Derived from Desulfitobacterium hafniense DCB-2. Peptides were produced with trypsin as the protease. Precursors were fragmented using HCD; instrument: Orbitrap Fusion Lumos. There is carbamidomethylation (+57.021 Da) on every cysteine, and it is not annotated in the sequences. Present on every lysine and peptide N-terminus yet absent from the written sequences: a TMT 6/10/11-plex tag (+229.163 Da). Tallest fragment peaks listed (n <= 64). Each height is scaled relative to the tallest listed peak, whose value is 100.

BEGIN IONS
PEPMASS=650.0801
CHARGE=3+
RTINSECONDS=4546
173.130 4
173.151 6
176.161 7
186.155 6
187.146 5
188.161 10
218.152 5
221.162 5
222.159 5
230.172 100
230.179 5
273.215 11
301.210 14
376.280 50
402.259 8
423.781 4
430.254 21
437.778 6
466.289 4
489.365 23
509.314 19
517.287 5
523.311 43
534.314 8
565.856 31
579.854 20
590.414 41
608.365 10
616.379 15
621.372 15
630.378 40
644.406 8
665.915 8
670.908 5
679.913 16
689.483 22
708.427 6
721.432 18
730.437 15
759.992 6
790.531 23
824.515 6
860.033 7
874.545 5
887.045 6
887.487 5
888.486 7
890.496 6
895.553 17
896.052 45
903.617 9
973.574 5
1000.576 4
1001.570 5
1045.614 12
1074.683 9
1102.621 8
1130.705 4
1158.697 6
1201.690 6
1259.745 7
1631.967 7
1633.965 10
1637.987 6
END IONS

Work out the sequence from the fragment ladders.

From precursor m/z 650.0801 and charge 3+, the neutral mass comes to 1947.218 Da.

Reading the y ions from the C-terminus, with water plus a proton (19.018) as the start:
y1 376.280: +357.262 = K(+229.16)
y2 489.365: +113.085 = L/I
y3 590.414: +101.049 = T
y4 689.483: +99.069 = V
y5 790.531: +101.048 = T
y6 903.617: +113.086 = L/I
y8 1074.683: +171.066 = perhaps G + N (order unknown)
Remainder from the last y ion to MH+: 873.54 = an open gap

b series, reading in from the N-terminus, initial value a proton (1.007):
b1 301.210: +300.203 = A with the terminal +229.16
b2 430.254: +129.044 = E
b3 517.287: +87.033 = S
b4 874.545: +357.258 = K(+229.16)
b6 1045.614: +171.069 = perhaps G + N (order unknown)
b7 1158.697: +113.083 = L/I
b8 1259.745: +101.048 = T

Putting the steps together: AESK{171.069}LTVTLK. This is not a full sequence. L is written for L/I.

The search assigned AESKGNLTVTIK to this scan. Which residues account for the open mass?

171.069 = GN (calculated 171.064)
Peptide mass: 1947.197 Da (calculated).

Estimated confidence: 99%
Assignments: 376.280 y1+; 489.365 y2+; 590.414 y3+; 689.483 y4+; 790.531 y5+; 903.617 y6+; 1074.683 y8+; 759.992 y10++; 824.515 y11++; 301.210 b1+; 430.254 b2+; 517.287 b3+; 874.545 b4+; 437.778 b4++; 466.289 b5++; 1045.614 b6+; 523.311 b6++; 1158.697 b7+; 579.854 b7++; 1259.745 b8+; 630.378 b8++; 679.913 b9++; 730.437 b10++; 621.372 b8-H2O++; 670.908 b9-H2O++; 721.432 b10-H2O++; 273.215 a1+; 402.259 a2+; 1130.705 a7+; 644.406 precursor-NH3+++; 230.172 cleaved tag